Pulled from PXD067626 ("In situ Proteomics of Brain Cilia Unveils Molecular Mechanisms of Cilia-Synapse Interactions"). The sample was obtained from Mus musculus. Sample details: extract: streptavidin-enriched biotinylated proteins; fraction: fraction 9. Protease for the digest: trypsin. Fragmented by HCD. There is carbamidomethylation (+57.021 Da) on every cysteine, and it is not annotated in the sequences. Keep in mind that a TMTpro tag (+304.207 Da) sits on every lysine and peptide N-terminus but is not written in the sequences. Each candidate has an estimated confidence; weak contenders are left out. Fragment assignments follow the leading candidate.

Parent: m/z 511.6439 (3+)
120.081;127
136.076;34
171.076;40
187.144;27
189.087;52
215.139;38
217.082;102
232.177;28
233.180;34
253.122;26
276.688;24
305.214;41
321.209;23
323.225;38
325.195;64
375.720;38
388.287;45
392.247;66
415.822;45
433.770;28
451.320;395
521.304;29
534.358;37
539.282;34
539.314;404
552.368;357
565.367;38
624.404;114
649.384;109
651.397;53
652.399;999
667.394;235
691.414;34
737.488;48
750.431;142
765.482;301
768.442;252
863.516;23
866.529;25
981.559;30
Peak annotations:
- 451.320: y1
- 552.368: y2
- 276.688: y2++
- 667.394: y3
- 768.442: y4
- 392.247: b1
- 539.314: b2
- 652.399: b3
- 765.482: b4
- 866.529: b5
- 981.559: b6
- 534.358: y2-H2O
- 649.384: y3-H2O
- 325.195: y3-H2O++
- 750.431: y4-H2O
- 375.720: y4-H2O++
- 863.516: y5-H2O
- 521.304: b2-H2O
- 624.404: a3
- 737.488: a4
- 187.144: internal-IT-CO
- 189.087: internal-TD-CO
- 215.139: internal-IT
- 217.082: internal-TD
- 120.081: imm(F)
- 305.214: intact tag
Sequence: SFLITDTK (confidence 99%)
Mods: only the fixed ones
Chemical formula: C58[13C]14H119N11[15N]4O20
Calculated mass: 1531.9107 Da
Bonds covered: 7 of 7
From protein: Ryanodine receptor 2 (Ryr2, E9Q401)
Observed mass: 1531.910 Da
Cleavage: one end was not made by the enzyme
Residues the ladder does not order: none